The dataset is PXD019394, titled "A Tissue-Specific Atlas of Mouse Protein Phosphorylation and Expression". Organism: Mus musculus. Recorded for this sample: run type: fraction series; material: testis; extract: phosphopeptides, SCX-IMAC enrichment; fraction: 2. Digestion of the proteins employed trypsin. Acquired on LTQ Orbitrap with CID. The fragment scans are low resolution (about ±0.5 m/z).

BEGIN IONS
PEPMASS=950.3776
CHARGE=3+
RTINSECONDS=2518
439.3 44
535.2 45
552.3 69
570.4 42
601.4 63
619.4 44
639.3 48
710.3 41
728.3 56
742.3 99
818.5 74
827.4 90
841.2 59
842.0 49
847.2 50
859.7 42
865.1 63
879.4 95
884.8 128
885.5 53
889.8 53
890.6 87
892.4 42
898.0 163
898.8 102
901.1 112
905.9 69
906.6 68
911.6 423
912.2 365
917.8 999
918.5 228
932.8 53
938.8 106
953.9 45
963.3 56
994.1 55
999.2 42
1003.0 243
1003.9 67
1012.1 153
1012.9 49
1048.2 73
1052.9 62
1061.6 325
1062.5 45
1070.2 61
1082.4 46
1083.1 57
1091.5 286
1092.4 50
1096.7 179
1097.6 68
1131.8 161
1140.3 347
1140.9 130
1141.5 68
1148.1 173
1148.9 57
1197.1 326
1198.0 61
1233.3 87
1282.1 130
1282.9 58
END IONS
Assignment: no confident match